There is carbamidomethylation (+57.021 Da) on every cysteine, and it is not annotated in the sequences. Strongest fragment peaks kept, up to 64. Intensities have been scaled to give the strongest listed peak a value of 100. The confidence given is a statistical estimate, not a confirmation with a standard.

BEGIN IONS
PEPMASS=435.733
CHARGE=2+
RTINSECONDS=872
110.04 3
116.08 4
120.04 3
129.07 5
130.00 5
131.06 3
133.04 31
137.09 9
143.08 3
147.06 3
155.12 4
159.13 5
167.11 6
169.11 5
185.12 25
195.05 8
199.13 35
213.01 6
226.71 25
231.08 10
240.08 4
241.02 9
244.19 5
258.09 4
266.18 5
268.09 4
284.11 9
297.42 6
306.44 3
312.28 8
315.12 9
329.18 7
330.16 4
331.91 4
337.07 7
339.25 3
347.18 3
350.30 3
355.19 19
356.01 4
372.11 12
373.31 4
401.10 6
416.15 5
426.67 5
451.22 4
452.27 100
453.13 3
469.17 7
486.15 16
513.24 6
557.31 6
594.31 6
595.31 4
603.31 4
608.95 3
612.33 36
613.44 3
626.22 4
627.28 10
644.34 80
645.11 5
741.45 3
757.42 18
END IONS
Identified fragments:
mz,ion
137.09,y1-H2O
155.12,y1
199.13,a2
315.12,y2
355.19,y3-NH3
356.01,y3-NH3 M+1
372.11,y3
373.31,y3 M+1
469.17,y4-NH3
486.15,y4
557.31,y5
626.22,y6-H2O
627.28,y6-NH3
644.34,y6
757.42,y7
Rank 1: IISANGCK(+8), 99%
Modifications: a heavy SILAC label on K8
Calculated monoisotopic mass: 869.4520 Da
Intensity explained: 35%
Backbone bonds with an ion: 7 of 7
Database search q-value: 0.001
Order taken from the database: none

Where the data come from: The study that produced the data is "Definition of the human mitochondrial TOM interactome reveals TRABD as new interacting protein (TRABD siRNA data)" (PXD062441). The origin of the sample is Homo sapiens. The sample: strain: HEK293 Flp-In T-REx; material: whole cell lysate; medium: SILAC DMEM high glucose with 10% dialyzed FBS; time: 72 h after siRNA transfection; silac mix: TRABD siRNA versus non-targeting siRNA. Cleavage enzyme: trypsin. MS/MS on Orbitrap Ascend, fragmentation by HCD. Expect fragment mass errors of up to 0.5 m/z.